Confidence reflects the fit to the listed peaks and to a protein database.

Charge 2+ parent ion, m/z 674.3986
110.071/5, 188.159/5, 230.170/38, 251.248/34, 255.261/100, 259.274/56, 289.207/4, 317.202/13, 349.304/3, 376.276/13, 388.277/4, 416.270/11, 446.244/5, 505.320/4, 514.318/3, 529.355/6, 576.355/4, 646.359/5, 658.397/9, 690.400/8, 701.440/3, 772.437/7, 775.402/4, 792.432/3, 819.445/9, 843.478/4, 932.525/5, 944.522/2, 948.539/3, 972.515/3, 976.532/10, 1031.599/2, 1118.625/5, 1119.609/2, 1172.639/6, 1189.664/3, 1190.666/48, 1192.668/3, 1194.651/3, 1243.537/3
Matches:
#1 (tmt)-SVIENAEK(tmt) [0.99]
Chemical formula: C53[13C]8H104N12[15N]2O19
Calculated mass: 1346.7811 Da
Error: +1.1 ppm
Intensity explained: 32%
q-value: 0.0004
From protein: WD repeat and coiled-coil-containing protein (MGAL_10B092318, A0A8B6GRE2)
Species: Mytilus galloprovincialis
Stretches of unproven order: none
Labelled peaks: 230.170 tag ion; 289.207 a1; 317.202 b1; 376.276 y1; 388.277 a2; 416.270 b2; 505.320 y2; 529.355 b3; 576.355 y3; 658.397 b4; 690.400 y4; 772.437 b5; 819.445 y5; 843.478 b6; 932.525 y6; 944.522 a7; 972.515 b7; 1031.599 y7

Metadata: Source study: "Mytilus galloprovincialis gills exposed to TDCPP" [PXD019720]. The biological source of the sample is Mytilus galloprovincialis. Cleavage enzyme: trypsin. Data acquired on LTQ Orbitrap Elite.